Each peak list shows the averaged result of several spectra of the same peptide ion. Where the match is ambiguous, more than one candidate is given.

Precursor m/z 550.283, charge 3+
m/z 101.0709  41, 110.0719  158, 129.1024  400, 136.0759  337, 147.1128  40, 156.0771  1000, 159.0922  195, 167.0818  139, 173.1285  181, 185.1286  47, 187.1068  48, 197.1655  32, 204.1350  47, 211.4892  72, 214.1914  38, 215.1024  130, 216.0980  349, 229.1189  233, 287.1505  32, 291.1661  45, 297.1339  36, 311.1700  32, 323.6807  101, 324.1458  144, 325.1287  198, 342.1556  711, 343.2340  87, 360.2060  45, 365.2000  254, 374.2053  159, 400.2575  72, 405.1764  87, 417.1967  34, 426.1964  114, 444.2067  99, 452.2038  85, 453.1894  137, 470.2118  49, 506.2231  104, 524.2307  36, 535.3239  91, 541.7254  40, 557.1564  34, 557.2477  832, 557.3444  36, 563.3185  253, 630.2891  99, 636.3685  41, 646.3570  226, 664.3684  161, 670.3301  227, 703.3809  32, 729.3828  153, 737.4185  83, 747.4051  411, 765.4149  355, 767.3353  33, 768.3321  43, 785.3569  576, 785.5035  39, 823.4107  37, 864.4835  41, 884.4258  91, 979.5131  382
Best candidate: KITGYTTVDISQWH
Confidence: 99%
Could also be: none
Modified residues: none
Theoretical neutral mass: 1647.8257 Da
Share of listed intensity explained: 73%
Bonds covered: 11 of 13
Order not shown by the fragments: K1-T3
Peak identities: 101.0709 is imm. Q, 110.0719 is imm. H, 136.0759 is imm. Y, 156.0771 is y1, 159.0922 is imm. W, 187.1068 is int. VD-CO, 214.1914 is a2, 215.1024 is int. VD, 216.0980 is int. SQ, 229.1189 is int. DI, 323.6807 is b6-H2O(2+), 324.1458 is y2-H2O, 342.1556 is y2, 343.2340 is b3, 374.2053 is b7-H2O(2+), 400.2575 is b4, 417.1967 is int. TTVD, 444.2067 is int. DISQ, 452.2038 is y3-H2O, 453.1894 is y3-NH3, 470.2118 is y3, 535.3239 is a5, 557.2477 is y4, 563.3185 is b5, 636.3685 is a6, 646.3570 is b6-H2O, 664.3684 is b6, 670.3301 is y5, 737.4185 is a7, 765.4149 is b7, 768.3321 is y6-NH3, 785.3569 is y6, 864.4835 is b8, 884.4258 is y7, 979.5131 is b9

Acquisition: The sample is from Escherichia coli. The fragmentation method was HCD.